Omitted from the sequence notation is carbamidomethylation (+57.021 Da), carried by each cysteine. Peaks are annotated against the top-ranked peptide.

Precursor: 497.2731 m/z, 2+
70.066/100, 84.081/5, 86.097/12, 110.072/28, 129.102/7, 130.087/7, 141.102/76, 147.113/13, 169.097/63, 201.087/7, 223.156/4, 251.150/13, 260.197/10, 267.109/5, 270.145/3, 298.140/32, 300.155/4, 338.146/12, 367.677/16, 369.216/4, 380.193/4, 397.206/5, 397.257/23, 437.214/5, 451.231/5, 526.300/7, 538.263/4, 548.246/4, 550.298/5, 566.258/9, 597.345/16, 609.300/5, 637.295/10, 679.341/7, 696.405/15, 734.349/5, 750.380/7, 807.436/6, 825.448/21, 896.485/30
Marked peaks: 70.066: imm P | 84.081: imm K-NH3 | 86.097: imm L/I | 110.072: imm H | 129.102: y1-H2O | 130.087: y1-NH3 | 141.102: a2 | 147.113: y1 | 169.097: b2 | 201.087: internal-AE | 223.156: internal-HL-CO | 251.150: internal-HL | 260.197: y2 | 267.109: internal-EH | 270.145: a3 | 298.140: b3 | 300.155: internal-AEV | 338.146: internal-AEH | 367.677: b7²⁺ | 369.216: a4 | 380.193: internal-EHL | 397.206: b4 | 397.257: y3 | 437.214: internal-VAEH | 451.231: internal-AEHL | 526.300: y4 | 696.405: y6 | 734.349: b7 | 807.436: y7-H2O | 825.448: y7 | 896.485: y8
ID: PAEVAEHLK
Reliability: 99%
Formula: C44H72N12O14
Calculated mass: 992.5291 Da
Matched intensity: 89%
Protein match: Fatty-acid and retinol-binding protein 2 (far-2, P34383)
Taxon: Caenorhabditis elegans
Peptide ends: one end was not made by the enzyme
Order not shown by the fragments: none

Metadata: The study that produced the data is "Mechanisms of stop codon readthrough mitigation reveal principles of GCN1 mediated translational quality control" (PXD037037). The study covers Caenorhabditis elegans and Homo sapiens. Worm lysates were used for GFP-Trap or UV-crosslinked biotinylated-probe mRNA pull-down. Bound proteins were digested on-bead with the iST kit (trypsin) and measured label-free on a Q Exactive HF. Cleaved with trypsin. Fragmentation was carried out by HCD, with Q Exactive HF as the instrument.